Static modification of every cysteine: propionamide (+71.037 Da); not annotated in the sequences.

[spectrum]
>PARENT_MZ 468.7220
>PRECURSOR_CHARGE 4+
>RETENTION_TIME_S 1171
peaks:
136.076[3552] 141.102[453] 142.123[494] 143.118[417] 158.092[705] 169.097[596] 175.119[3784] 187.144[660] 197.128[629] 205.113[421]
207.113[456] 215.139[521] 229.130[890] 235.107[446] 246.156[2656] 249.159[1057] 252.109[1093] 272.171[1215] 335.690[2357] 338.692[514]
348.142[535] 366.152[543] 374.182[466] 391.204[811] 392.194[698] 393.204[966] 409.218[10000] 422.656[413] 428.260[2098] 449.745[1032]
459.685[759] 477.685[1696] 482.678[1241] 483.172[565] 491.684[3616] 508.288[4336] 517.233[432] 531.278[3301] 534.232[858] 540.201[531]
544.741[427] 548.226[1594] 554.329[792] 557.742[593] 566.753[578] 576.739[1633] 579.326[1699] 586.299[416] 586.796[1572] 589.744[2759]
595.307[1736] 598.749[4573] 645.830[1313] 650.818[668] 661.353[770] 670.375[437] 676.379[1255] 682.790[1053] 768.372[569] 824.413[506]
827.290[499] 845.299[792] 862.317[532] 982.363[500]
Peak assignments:
175.119,y1 +R
246.156,y2 +A
409.218,y3 +Y
205.113,y3^2
508.288,y4 +V
579.326,y5 +A
676.379,y6 +P
338.692,y6^2
252.109,b2 +HN
366.152,b3 +N
540.201,b4 +C
845.299,b7 +M(ox)AS
982.363,b8 +H
491.684,b8^2
548.226,b9^2 +L
598.749,b10^2 +T
682.790,b12^2 +PA
158.092,y1-17
229.130,y2-17
392.194,y3-17
348.142,b3-18
827.290,b7-18
482.678,b8-18^2
483.172,b8-17^2
589.744,b10-18^2
141.102,int(PA-28)
169.097,int(PA)
187.144,int(LT-28)
197.128,int(LT-18)
207.113,int(YA-28)
215.139,int(LT)
235.107,int(YA)
136.076,imm Y
Candidate: HNNCM(ox)ASHLTPAVYAR, 99%
Mods: oxidation on M5 | Elemental formula: C78H122N26O24S2 | Monoisotopic mass: 1870.8567 Da | Share of listed intensity explained: 64% | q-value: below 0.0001

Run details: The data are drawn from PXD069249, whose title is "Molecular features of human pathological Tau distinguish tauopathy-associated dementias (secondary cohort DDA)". The sample under study is from Homo sapiens. Conditions of this sample: material: brain tissue, Brodmann area 39; extract: sarkosyl-insoluble fraction; clinical group: Pick's disease. Enzyme: trypsin. Acquisition: HCD on Q Exactive HF.